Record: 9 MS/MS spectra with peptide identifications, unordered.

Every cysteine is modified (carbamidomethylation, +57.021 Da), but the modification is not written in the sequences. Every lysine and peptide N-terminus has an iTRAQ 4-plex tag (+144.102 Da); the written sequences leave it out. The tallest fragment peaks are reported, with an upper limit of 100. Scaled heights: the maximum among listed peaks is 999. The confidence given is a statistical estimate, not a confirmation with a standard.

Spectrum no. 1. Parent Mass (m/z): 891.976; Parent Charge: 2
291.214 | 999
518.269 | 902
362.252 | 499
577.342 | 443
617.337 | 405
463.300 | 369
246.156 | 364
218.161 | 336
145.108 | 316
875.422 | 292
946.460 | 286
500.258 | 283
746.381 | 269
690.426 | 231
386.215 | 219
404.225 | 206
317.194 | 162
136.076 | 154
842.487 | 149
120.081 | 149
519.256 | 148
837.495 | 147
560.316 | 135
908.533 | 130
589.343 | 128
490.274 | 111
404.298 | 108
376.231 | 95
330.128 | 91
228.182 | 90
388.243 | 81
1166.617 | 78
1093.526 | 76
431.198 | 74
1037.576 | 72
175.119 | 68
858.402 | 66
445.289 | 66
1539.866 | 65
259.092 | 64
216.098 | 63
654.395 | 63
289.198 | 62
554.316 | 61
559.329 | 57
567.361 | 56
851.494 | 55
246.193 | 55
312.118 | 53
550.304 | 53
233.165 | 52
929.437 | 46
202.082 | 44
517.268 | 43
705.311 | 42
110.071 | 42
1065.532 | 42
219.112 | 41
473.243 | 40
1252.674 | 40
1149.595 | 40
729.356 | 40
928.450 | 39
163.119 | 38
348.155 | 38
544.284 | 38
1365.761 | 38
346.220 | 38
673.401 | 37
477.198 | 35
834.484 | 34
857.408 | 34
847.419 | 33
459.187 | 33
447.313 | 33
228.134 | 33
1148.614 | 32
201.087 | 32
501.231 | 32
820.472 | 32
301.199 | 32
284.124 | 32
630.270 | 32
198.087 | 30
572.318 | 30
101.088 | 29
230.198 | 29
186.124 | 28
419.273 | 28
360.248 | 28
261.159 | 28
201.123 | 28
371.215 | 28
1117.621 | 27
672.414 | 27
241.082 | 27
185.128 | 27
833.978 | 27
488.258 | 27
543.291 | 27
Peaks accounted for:
y1 291.21
y2 362.25
y3 463.30
y4 577.34
y5 690.43
y6 837.50
y7 908.53
y8 1037.58
y9 1166.62
b1 246.16
b2 317.19
b3 404.23
b4 518.27
b5 617.34
b6 746.38
b7 875.42
b8 946.46
b9 1093.53
y3-18 445.29
y4-18 559.33
y4-17 560.32
y5-18 672.41
y5-17 673.40
y6-17 820.47
y9-18 1148.61
y9-17 1149.60
b3-18 386.22
b4-18 500.26
b6-17 729.36
b7-18 857.41
b7-17 858.40
b8-18 928.45
b8-17 929.44
a1 218.16
a2 289.20
a3 376.23
a4 490.27
a5 589.34
a9 1065.53
internal-NT-18 198.09
internal-EA 201.09
internal-SN 202.08
internal-NT 216.10
internal-AF 219.11
internal-IN 228.13
internal-FI-28 233.17
internal-EE-18 241.08
internal-EE 259.09
internal-FI 261.16
internal-EEA-18 312.12
internal-EEA 330.13
internal-EAF 348.16
internal-EEAF 477.20
F immonium 120.08
whole tag 145.11
Candidate: TASNVEEAFINTAK
Chance of being right: 99%
Measured neutral mass: 1781.937 Da
Order not fixed by the main ion series: none

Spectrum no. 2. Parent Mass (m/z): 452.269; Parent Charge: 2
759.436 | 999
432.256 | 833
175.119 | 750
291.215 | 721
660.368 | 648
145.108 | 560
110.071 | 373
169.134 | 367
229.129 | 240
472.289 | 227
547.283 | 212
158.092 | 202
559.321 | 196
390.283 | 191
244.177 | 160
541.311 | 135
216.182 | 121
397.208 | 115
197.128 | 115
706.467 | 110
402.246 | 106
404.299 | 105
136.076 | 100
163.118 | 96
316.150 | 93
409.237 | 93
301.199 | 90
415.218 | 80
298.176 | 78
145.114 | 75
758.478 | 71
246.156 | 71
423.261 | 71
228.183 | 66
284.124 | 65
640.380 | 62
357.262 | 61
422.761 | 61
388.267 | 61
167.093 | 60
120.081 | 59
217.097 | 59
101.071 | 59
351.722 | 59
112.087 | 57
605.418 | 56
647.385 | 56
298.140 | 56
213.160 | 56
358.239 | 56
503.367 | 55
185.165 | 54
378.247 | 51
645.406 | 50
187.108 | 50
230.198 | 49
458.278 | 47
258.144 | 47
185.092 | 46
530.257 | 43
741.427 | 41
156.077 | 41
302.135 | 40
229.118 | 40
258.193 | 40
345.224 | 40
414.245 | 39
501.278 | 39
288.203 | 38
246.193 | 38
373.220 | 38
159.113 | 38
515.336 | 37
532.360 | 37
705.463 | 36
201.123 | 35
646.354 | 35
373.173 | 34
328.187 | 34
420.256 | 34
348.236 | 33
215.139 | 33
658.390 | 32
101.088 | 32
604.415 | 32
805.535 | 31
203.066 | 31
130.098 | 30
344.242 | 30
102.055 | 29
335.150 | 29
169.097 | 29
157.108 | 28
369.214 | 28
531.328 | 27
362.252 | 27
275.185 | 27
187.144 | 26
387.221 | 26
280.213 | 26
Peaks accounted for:
y1 175.12
y2 246.16
y3 345.22
y4 432.26
y5 547.28
y6 660.37
b1 244.18
b2 357.26
b3 472.29
b4 559.32
b5 658.39
y1-18 157.11
y1-17 158.09
y2-17 229.13
y4-18 414.25
y5-17 530.26
b4-18 541.31
b5-18 640.38
a1 216.18
a4 531.33
internal-SVA 258.14
internal-DSV-18 284.12
internal-LDS-18 298.14
internal-DSV 302.14
internal-LDS 316.15
internal-DSVA 373.17
internal-LDSV 415.22
R-17 immonium 112.09
whole tag 145.11
Candidate: VLDSVAR
Chance of being right: 90%
Measured neutral mass: 902.523 Da
Order not fixed by the main ion series: none

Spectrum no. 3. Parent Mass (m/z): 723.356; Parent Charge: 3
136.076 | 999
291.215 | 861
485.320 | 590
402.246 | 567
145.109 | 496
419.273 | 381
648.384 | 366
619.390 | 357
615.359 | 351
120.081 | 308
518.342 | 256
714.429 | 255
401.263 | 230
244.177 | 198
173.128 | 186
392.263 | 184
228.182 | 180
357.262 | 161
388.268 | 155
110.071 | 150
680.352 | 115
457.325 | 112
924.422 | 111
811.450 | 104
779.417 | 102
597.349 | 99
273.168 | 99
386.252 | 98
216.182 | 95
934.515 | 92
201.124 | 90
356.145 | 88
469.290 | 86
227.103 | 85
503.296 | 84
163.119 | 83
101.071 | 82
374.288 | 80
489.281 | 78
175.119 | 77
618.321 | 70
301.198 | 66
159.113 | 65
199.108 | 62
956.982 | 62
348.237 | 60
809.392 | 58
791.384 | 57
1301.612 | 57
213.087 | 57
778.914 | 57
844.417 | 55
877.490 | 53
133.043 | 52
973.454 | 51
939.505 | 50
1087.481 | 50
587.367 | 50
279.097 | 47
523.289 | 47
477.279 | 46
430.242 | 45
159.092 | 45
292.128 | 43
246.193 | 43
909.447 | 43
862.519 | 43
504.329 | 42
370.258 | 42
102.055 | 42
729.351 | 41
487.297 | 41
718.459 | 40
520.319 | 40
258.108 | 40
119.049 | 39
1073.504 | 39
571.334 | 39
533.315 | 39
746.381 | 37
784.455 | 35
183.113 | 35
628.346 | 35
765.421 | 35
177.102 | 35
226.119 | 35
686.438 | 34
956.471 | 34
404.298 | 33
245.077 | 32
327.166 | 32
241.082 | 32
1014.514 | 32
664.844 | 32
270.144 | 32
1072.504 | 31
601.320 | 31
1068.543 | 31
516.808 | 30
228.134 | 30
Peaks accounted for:
y1 291.22
y2 392.26
y3 520.32
y4 680.35
y5 809.39
y6 924.42
y7 1087.48
b1 273.17
b2 386.25
b3 487.30
b4 615.36
b5 714.43
b6 877.49
b7 934.52
y3-17 503.30
y5-18 791.38
b3-18 469.29
b4-18 597.35
a4 587.37
Q immonium 101.07
E immonium 102.06
F immonium 120.08
C(cam) immonium 133.04
Y immonium 136.08
whole tag 145.11
Candidate: QITQVYGFYDECQTK
Chance of being right: 99%
Measured neutral mass: 2167.046 Da
Order not fixed by the main ion series: none

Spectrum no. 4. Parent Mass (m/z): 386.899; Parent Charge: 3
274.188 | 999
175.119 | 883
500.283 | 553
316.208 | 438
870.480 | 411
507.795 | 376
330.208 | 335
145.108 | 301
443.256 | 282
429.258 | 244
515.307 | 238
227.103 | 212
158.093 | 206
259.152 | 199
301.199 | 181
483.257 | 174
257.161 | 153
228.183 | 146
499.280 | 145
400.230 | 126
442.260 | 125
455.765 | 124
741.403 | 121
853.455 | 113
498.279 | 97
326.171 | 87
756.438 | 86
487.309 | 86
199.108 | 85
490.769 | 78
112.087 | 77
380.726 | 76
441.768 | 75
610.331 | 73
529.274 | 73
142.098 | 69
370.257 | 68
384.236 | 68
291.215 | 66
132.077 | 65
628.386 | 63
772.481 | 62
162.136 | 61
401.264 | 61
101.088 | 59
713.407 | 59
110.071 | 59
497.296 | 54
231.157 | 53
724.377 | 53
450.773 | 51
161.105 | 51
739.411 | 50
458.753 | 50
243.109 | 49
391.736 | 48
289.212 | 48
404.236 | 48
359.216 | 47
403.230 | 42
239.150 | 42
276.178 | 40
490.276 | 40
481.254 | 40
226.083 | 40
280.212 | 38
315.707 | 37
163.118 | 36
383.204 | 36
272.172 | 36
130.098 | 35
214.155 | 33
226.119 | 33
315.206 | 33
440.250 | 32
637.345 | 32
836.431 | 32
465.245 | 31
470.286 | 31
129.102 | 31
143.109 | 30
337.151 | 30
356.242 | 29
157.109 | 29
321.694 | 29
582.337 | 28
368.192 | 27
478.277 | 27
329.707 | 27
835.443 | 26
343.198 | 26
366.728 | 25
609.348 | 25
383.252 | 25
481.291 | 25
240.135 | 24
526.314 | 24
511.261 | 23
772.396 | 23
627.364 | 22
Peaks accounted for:
y1 175.12
y2 274.19
y3 403.23
y4 500.28
y5 772.48
y6^2 450.77
b1 259.15
b3^2 330.21
b5^2 443.26
y1-18 157.11
y1-17 158.09
y2-17 257.16
y4-17 483.26
y6-18^2 441.77
y6-17^2 442.26
b3-17^2 321.69
a1 231.16
a2 359.22
internal-PE-28 199.11
internal-PE 227.10
internal-PEV 326.17
internal-KP 370.26
internal-QK 401.26
R-17 immonium 112.09
whole tag 145.11
Candidate: NQKPEVR
Chance of being right: 99%
Measured neutral mass: 1157.675 Da
Order not fixed by the main ion series: none

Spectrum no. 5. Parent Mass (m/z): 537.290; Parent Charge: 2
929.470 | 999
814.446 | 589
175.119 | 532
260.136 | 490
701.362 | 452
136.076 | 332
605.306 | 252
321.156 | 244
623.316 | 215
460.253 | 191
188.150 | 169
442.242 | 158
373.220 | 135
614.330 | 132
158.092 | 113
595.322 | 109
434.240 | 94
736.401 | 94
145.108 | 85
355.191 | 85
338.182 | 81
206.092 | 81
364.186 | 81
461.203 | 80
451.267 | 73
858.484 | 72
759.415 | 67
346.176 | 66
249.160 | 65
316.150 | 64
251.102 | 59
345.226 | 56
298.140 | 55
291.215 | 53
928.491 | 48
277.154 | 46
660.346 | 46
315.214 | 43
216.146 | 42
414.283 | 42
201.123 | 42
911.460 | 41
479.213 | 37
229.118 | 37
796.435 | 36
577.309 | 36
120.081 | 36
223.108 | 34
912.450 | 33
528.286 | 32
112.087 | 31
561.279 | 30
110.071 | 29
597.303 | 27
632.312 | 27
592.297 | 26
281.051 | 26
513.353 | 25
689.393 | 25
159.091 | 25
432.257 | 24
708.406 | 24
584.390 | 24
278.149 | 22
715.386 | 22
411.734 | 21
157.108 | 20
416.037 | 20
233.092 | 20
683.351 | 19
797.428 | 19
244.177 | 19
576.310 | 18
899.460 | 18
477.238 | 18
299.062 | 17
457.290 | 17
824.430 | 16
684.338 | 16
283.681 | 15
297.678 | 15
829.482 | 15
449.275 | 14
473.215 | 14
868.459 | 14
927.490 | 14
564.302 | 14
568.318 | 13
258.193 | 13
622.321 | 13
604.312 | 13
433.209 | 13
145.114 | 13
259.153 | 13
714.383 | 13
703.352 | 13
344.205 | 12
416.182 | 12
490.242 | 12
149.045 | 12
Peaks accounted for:
y1 175.12
y2 338.18
y3 451.27
y4 614.33
y5 701.36
y6 814.45
b1 260.14
b2 373.22
b3 460.25
b4 623.32
b5 736.40
b6 899.46
y1-18 157.11
y1-17 158.09
y2-17 321.16
y3-17 434.24
y4-17 597.30
y5-18 683.35
y5-17 684.34
y6-18 796.44
b3-18 442.24
b4-18 605.31
a2 345.23
a3 432.26
a4 595.32
a5 708.41
precursor-18^2 528.29
internal-IS 201.12
internal-SY-28 223.11
internal-SY-18 233.09
internal-YL-28 249.16
internal-SY 251.10
internal-YL 277.15
internal-ISY-18 346.18
internal-ISY 364.19
R-17 immonium 112.09
Y immonium 136.08
whole tag 145.11
Candidate: DISYLYR
Chance of being right: 99%
Measured neutral mass: 1072.565 Da
Order not fixed by the main ion series: none

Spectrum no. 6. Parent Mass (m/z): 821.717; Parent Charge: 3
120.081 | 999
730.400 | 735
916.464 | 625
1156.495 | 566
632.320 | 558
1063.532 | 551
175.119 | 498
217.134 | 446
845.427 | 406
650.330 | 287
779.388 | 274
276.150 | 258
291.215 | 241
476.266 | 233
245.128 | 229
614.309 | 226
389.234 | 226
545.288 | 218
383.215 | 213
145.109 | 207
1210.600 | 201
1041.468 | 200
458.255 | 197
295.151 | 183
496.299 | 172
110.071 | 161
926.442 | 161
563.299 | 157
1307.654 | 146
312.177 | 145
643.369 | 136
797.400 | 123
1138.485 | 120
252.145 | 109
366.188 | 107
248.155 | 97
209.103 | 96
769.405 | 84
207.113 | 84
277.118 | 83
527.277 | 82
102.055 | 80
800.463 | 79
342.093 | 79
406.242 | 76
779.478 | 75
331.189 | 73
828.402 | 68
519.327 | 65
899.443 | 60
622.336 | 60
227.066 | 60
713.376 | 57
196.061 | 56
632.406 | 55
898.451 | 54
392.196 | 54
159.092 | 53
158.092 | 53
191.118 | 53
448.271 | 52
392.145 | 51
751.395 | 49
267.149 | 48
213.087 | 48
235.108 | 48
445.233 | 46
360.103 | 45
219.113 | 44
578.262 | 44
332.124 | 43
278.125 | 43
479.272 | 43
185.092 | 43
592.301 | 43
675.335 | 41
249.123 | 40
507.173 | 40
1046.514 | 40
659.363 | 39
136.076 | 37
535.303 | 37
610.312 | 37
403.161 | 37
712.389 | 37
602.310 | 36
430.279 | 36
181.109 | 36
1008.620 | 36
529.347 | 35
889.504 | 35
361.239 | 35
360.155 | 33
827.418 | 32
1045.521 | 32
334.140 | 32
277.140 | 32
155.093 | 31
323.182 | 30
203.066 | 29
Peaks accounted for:
y1 175.12
y2 312.18
y3 383.22
y4 496.30
y5 643.37
y6 730.40
y7 845.43
y8 916.46
y9 1063.53
y10 1210.60
y11 1307.65
b1 276.15
b2 389.23
b3 476.27
b4 563.30
b5 650.33
b6 797.40
b7 926.44
b8 1041.47
b9 1156.50
y1-17 158.09
y2-17 295.15
y3-17 366.19
y4-17 479.27
y6-18 712.39
y6-17 713.38
y7-18 827.42
y7-17 828.40
y8-18 898.45
y8-17 899.44
y9-18 1045.52
y9-17 1046.51
b3-18 458.26
b4-18 545.29
b5-18 632.32
b6-18 779.39
b9-18 1138.49
a1 248.16
a2 361.24
a3 448.27
a4 535.30
a5 622.34
a6 769.41
internal-AH-28 181.11
internal-DP-28 185.09
internal-FA-28 191.12
internal-DS 203.07
internal-SF-28 207.11
internal-AH 209.10
internal-DP 213.09
internal-PF-28 217.13
internal-FA 219.11
internal-SF 235.11
internal-PF 245.13
internal-FE-28 249.12
internal-FE 277.12
internal-FAD 334.14
internal-EDD-18 342.09
internal-EDD 360.10
internal-DPF 360.16
internal-FED 392.15
internal-PFF 392.20
internal-FEDD 507.17
internal-PFFAD 578.26
E immonium 102.06
H immonium 110.07
F immonium 120.08
whole tag 145.11
Candidate: MLSSSFEDDPFFADSFLAHR
Chance of being right: 99%
Measured neutral mass: 2462.129 Da
Order not fixed by the main ion series: none

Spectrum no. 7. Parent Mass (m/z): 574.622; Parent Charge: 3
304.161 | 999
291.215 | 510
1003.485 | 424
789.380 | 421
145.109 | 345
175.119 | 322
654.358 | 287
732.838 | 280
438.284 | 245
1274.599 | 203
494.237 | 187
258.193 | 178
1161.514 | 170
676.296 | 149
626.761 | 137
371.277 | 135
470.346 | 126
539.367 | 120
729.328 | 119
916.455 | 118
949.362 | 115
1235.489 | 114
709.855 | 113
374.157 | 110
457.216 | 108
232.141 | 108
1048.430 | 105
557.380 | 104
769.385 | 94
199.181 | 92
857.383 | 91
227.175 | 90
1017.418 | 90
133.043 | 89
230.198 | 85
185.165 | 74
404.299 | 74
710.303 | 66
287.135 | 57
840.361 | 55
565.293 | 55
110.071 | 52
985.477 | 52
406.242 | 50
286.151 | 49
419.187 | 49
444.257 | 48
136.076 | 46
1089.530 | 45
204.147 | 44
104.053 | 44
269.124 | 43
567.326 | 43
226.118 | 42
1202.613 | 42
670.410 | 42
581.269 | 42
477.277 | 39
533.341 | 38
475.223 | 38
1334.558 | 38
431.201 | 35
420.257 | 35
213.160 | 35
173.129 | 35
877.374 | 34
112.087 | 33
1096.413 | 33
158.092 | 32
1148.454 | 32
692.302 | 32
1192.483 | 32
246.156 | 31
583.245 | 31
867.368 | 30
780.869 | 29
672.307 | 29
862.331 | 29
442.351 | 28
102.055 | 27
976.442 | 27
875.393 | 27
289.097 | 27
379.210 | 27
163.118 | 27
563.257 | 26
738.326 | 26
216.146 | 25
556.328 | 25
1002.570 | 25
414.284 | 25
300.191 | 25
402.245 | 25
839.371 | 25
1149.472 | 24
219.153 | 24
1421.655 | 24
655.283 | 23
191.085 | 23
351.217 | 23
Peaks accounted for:
y1 175.12
y2 304.16
y3 419.19
y9^2 583.25
y10^2 626.76
y11^2 676.30
y12^2 732.84
b1 258.19
b2 371.28
b3 470.35
b4 557.38
b11^2 709.86
y1-17 158.09
y2-18 286.15
y2-17 287.14
y5-17 672.31
y6-17 729.33
y7-17 857.38
y8-17 1017.42
y9-17 1148.45
y10-17 1235.49
y11-17 1334.56
b4-18 539.37
b5-18 670.41
a1 230.20
a3 442.35
internal-LVS 300.19
E immonium 102.06
M immonium 104.05
R-17 immonium 112.09
C(cam) immonium 133.04
whole tag 145.11
Candidate: LLVSMCQGNRDER
Chance of being right: 99%
Measured neutral mass: 1720.844 Da
Order not fixed by the main ion series: M5-R10

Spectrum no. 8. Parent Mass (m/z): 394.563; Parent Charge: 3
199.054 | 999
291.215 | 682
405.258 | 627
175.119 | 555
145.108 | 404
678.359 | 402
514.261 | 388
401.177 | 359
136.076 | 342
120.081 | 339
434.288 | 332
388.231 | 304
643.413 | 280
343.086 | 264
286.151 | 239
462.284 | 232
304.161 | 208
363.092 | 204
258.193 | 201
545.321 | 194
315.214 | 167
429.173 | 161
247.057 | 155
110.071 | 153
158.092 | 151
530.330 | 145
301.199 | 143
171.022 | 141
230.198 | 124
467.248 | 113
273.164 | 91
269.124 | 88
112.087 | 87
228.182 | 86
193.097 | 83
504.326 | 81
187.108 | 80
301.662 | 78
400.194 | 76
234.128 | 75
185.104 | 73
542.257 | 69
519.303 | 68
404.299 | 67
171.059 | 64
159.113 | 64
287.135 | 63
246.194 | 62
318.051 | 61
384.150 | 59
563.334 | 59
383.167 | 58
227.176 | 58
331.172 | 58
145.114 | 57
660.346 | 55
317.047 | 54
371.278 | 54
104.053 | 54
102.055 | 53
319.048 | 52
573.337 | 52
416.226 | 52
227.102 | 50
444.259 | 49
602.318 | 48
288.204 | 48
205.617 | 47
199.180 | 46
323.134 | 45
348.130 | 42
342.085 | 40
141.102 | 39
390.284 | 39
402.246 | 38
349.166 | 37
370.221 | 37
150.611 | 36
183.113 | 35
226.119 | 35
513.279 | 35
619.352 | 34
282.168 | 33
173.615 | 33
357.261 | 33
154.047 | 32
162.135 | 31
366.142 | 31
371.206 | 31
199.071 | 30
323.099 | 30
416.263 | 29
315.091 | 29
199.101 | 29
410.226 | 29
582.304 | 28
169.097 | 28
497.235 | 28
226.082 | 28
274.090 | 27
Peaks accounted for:
y1 291.22
y2 405.26
y3 504.33
y4 619.35
b1 258.19
b2 315.21
b3 462.28
b4 563.33
b5 678.36
y2-17 388.23
b4-18 545.32
b5-18 660.35
a1 230.20
a3 434.29
F immonium 120.08
whole tag 145.11
Candidate: LGFTDVNK
Chance of being right: 99%
Measured neutral mass: 1180.667 Da
Order not fixed by the main ion series: none

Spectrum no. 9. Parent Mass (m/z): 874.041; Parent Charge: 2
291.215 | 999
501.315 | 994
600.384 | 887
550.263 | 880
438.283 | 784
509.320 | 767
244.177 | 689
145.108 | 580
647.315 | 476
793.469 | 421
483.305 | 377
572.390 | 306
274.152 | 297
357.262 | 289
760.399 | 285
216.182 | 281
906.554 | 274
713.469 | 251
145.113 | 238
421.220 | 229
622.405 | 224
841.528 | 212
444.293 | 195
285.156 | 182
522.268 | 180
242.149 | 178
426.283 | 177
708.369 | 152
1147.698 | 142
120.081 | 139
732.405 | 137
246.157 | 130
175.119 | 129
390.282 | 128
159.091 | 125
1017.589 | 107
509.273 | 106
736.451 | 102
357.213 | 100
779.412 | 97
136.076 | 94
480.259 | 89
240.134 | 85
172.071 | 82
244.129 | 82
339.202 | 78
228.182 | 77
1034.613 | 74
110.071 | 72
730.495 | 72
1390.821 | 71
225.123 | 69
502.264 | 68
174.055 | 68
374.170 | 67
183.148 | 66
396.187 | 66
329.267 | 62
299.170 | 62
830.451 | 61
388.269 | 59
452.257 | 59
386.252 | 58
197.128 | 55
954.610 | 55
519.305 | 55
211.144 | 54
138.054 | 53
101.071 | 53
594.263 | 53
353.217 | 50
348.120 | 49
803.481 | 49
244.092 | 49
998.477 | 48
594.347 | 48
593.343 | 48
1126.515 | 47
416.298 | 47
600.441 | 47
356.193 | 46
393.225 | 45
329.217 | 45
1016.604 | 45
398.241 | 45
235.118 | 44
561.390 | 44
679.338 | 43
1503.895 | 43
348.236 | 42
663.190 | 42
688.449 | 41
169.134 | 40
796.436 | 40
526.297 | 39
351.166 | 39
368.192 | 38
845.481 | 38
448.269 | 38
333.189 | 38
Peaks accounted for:
y1 291.22
y2 438.28
y3 509.32
y4 622.41
y5 736.45
y6 793.47
y7 906.55
y8 1034.61
y9 1147.70
y12 1390.82
y13 1503.90
b1 244.18
b2 357.26
b3 444.29
b4 501.32
b5 600.38
b6 713.47
b7 841.53
b8 954.61
y8-17 1017.59
b3-18 426.28
b4-18 483.31
a1 216.18
a2 329.27
a3 416.30
a5 572.39
internal-GN 172.07
internal-LQ 242.15
internal-SGV 244.13
internal-LGN 285.16
internal-QLG 299.17
internal-GNIA 356.19
internal-ISGV 357.21
internal-GVLQ 398.24
Q immonium 101.07
F immonium 120.08
whole tag 145.11
Candidate: VISGVLQLGNIAFK
Chance of being right: 99%
Measured neutral mass: 1746.067 Da
Order not fixed by the main ion series: none

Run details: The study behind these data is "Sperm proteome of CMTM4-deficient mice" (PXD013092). Organism(s): Mus musculus. Experimental condition: material: sperm; itraq mix: Cmtm4 knockout and wild type. Enzymatic digestion was performed using trypsin. For these measurements the instrument was Q Exactive.